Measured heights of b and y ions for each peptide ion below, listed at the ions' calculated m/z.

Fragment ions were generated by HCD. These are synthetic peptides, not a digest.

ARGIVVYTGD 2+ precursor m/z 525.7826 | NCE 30
134.045 25 y(1)
191.066 61 y(2)
292.114 50 y(3)
298.698 6 b(6) 2+
380.229 3 b(7) 2+
398.251 3 b(4)
430.753 8 b(8) 2+
455.177 12 y(4)
459.264 3 b(9) 2+
497.319 26 b(5)
596.388 100 b(6)
759.451 94 b(7)
860.499 38 b(8)
917.520 7 b(9)

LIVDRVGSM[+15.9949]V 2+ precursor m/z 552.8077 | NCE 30
118.086 3 y(1)
227.175 37 b(2)
265.122 5 y(2)
326.244 2 b(3)
409.175 2 y(4)
439.724 2 y(8) 2+
494.268 1 b(9) 2+
496.266 1 y(9) 2+
597.372 4 b(5)
664.345 5 y(6)
696.440 3 b(6)
753.462 4 b(7)
779.372 23 y(7)
840.494 5 b(8)
878.440 100 y(8)
987.529 3 b(9)
991.524 8 y(9)

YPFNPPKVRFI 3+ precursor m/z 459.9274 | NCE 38
132.102 3 y(1)
218.139 8 y(3) 2+
261.123 2 b(2)
279.170 2 y(2)
331.721 2 y(5) 2+
380.247 28 y(6) 2+
428.774 73 y(7) 2+
435.271 9 y(3)
485.795 4 y(8) 2+
522.235 1 b(4)
534.340 26 y(4)
559.329 5 y(9) 2+
607.856 3 y(10) 2+
662.435 19 y(5)
759.488 80 y(6)
856.540 100 y(7)
970.583 27 y(8)
1117.652 10 y(9)

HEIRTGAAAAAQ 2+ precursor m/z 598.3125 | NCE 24
147.076 41 y(1)
218.114 26 y(2)
267.109 13 b(2)
289.151 8 y(3)
360.188 3 y(4)
380.193 2 b(3)
418.722 3 b(8) 2+
431.225 2 y(5)
454.241 20 b(9) 2+
489.759 71 b(10) 2+
525.278 100 b(11) 2+
536.294 2 b(4)
765.400 3 b(7)
816.432 3 y(9)
836.437 6 b(8)
907.474 13 b(9)
929.516 13 y(10)
978.512 24 b(10)
1049.549 33 b(11)
1058.559 8 y(11)

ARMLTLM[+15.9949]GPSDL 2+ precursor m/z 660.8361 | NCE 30
132.102 16 y(1)
228.146 10 b(2)
247.129 15 y(2)
359.186 7 b(3)
417.222 7 b(7) 2+
431.214 32 y(4)
445.733 8 b(8) 2+
472.270 35 b(4)
488.235 47 y(5)
494.259 3 b(9) 2+
537.775 5 b(10) 2+
573.318 33 b(5)
595.289 7 b(11) 2+
635.271 18 y(6)
686.402 56 b(6)
748.355 5 y(7)
833.437 100 b(7)
849.402 4 y(8)
890.459 61 b(8)
1074.543 11 b(10)
1093.527 3 y(10)
1189.570 27 b(11)